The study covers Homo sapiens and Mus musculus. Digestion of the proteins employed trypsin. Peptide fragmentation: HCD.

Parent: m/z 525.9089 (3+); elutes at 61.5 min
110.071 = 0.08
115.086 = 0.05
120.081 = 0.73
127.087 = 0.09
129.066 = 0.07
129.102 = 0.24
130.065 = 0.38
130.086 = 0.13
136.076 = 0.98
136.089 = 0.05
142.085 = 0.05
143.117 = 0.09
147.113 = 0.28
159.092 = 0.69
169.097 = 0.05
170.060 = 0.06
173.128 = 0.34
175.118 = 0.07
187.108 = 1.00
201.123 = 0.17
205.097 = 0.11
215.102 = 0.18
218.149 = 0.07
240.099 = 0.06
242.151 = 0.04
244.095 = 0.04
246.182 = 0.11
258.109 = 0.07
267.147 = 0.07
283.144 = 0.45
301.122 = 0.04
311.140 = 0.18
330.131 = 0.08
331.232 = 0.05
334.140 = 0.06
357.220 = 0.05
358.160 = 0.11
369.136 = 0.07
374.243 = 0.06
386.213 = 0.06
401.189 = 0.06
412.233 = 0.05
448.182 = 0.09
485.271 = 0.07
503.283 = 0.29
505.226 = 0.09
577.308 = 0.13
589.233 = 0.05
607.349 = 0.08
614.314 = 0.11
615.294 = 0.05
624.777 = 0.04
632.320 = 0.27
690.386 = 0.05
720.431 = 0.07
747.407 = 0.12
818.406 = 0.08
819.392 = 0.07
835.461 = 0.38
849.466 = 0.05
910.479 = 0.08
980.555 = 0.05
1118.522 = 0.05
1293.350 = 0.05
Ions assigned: 147.113 (y1+); 246.182 (y2+); 374.243 (y3+); 503.283 (y4+); 632.320 (y5+); 818.406 (y6+); 1118.522 (y9+); 311.140 (b2+); 129.102 (y1-H2O+); 130.086 (y1-NH3+); 485.271 (y4-H2O+); 614.314 (y5-H2O+); 615.294 (y5-NH3+); 401.189 (y6-NH3++); 624.777 (y10-NH3++); 283.144 (a2+); 205.097 (internal FG); 240.099 (internal EQ-H2O); 244.095 (internal EN); 258.109 (internal EQ); 334.140 (internal FGE); 448.182 (internal FGEN); 120.081 (F immonium); 136.076 (Y immonium); 159.092 (W immonium)
Top hit: YFFGENWEEQVK
Probability correct: 0.99
Theoretical neutral mass: 1574.7042 Da
Error: +0.5 ppm
Matched intensity: 53%
Backbone bonds with an ion: 8 of 11
Protein: Heme oxygenase 2 (Hmox2, O70252)